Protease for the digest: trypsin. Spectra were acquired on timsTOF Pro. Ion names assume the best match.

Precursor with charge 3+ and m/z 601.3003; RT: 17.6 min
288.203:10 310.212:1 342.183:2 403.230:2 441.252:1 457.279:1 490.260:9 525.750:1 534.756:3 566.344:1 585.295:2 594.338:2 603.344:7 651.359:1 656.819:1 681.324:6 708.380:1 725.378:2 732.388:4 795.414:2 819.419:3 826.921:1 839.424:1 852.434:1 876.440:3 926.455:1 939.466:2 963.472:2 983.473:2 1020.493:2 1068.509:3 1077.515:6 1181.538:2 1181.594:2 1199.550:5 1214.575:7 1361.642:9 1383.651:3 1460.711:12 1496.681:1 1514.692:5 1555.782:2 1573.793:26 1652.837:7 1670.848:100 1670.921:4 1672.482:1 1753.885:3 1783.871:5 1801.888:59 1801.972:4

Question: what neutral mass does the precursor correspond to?
Evaluating 3 × (m/z − 1.00728) gives 1800.879 Da.

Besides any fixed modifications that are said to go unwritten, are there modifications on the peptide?
Negative.

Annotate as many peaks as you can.
y2 = 288.203, y3 = 403.230, y4 = 490.260, y5 = 603.344, y6 = 732.388, y7 = 819.419, y8 = 876.440, y9 = 963.472, y10 = 1020.493, y11 = 1077.515, y12 = 1214.575, y13 = 1361.642, y13 2+ = 681.324, y14 = 1460.711, y15 = 1573.793, y16 = 1670.848, b3 = 342.183, b4 = 441.252, b6 = 725.378, b8 = 839.424, b9 = 926.455, b10 = 983.473, b12 = 1199.550, b13 2+ = 656.819, b15 = 1514.692, y15-H2O = 1555.782, y16-H2O = 1652.837, y16-H2O 2+ = 826.921, b12-H2O = 1181.538, b15-H2O = 1496.681, precursor = 1801.888, int. PLV = 310.212, int. PLVF = 457.279, int. PLVFH = 594.338, int. PLVFHG = 651.359

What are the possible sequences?
* MPLVFHGGSGSELSDIR, probability 0.99

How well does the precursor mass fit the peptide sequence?
We calculate m/z 601.3016, so the error is -2.1 ppm.